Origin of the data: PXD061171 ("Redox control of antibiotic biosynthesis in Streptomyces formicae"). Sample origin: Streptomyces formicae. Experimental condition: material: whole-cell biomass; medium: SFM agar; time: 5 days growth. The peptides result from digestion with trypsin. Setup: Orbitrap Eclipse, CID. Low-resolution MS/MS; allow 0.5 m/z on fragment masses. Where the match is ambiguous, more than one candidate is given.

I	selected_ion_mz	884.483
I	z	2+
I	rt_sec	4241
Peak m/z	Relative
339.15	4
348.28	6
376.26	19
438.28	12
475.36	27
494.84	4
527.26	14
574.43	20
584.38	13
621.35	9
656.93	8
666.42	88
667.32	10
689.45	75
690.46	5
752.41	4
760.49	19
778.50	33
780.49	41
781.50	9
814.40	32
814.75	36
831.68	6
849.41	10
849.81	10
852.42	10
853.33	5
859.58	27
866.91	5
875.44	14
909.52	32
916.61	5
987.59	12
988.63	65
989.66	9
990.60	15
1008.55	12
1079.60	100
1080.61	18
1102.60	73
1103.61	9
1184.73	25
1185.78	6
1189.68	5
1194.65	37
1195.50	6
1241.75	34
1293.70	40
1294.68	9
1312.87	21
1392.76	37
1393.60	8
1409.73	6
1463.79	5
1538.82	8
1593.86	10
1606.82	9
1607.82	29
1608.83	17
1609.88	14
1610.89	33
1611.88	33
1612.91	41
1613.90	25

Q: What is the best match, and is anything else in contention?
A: (+304.21)-AVVDAVGADSGYLAR
Confidence in the match: 99%

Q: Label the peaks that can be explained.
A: 348.28 a1; 376.26 b1; 475.36 b2; 574.43 b3; 666.42 y6; 667.32 y6 M+1; 689.45 b4; 690.46 b4 M+1; 760.49 b5; 831.68 a6; 852.42 y8; 853.33 y8 M+1; 859.58 b6; 875.44 p-H2O++; 909.52 y9; 916.61 b7; 987.59 b8; 990.60 y10-H2O; 1008.55 y10; 1079.60 y11; 1080.61 y11 M+1; 1102.60 b9; 1103.61 b9 M+1; 1189.68 b10; 1194.65 y12; 1195.50 y12 M+1; 1293.70 y13; 1294.68 y13 M+1; 1392.76 y14; 1393.60 y14 M+1; 1409.73 b12; 1593.86 b14

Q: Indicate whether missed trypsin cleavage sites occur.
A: No, none.